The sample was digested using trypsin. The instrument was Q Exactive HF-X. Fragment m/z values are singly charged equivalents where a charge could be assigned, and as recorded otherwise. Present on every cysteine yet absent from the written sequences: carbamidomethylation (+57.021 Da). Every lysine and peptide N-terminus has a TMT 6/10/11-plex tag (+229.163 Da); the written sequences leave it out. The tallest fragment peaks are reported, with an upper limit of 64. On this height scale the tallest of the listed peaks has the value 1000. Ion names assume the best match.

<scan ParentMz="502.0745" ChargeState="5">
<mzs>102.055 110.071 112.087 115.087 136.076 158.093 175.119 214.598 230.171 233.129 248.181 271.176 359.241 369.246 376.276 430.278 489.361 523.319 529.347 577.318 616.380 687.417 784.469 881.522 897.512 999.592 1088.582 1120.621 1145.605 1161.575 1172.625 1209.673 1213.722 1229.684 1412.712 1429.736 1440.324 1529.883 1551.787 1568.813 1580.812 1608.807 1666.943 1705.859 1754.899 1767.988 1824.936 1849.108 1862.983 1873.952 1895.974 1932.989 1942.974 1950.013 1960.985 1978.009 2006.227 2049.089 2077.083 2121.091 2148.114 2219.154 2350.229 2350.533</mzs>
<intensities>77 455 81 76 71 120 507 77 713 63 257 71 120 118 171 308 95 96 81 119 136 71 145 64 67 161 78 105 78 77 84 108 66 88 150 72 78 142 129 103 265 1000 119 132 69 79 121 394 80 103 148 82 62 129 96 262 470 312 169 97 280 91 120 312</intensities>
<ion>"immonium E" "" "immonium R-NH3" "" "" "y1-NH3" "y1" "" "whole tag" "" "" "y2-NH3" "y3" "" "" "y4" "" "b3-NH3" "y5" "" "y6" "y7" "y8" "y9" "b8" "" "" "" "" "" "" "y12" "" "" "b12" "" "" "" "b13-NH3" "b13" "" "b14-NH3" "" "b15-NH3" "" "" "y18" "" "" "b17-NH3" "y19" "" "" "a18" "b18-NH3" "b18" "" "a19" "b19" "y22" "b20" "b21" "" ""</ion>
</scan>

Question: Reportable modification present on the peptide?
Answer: Negative.

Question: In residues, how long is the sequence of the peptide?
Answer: Residue count: 23.

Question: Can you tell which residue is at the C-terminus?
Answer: Arginine (R)

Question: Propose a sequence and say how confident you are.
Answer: RPGAAASGERDDRGPPASVAALR (almost certain)

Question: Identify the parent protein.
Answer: Breakpoint cluster region protein (BCR, P11274), residues 133 to 155.